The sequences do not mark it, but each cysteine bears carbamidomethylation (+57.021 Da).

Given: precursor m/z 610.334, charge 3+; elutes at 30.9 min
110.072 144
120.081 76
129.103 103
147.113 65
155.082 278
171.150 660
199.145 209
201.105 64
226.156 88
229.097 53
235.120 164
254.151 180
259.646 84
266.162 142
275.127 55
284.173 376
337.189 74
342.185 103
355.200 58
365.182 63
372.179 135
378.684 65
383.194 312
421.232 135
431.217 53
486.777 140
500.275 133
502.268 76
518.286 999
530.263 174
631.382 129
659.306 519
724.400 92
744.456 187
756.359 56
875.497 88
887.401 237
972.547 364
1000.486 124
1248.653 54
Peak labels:
* 518.29 = y4
* 171.15 = a2
* 659.31 = internal PGVEFE
* 284.17 = y2
* 972.55 = y8
* 383.19 = internal PGVE
* 155.08 = internal PG
* 199.15 = b2
* 744.46 = y6
* 254.15 = internal VPG
* 530.26 = internal PGVEF
* 235.12 = internal PH
* 110.07 = imm H
* 266.16 = y2-H2O
* 486.78 = y8 2+
* 421.23 = y3
* 372.18 = internal PHH
* 500.28 = y4-H2O
* 129.10 = y1-H2O
* 342.19 = internal PML
* 875.50 = y7
* 259.65 = y4 2+
* 120.08 = imm F
* 147.11 = y1
* 275.13 = internal HH
* 1248.65 = y10
Leading candidate: VVPGVEFEPMLIPHHK
Match confidence: 99%
Mods: none; Elemental formula: C86H133N21O21S; Theoretical neutral mass: 1827.9706 Da; Cleavages seen: 9 of 15; Protein: Triacylglycerol hydrolase DDHD2 (DDHD2, O94830); Protein positions: 551-566; Species: Homo sapiens; Measured neutral mass: 1827.980 Da

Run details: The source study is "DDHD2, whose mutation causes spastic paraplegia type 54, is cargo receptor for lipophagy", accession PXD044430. organism=Homo sapiens. Sample details: strain: 293T; material: cell lysate; genotype: FLAG-DDHD2 overexpression; treatment: oleic acid; extract: anti-FLAG immunoprecipitation. For digestion, trypsin was used. Tandem mass spectra were obtained on Orbitrap Fusion Lumos by means of HCD fragmentation.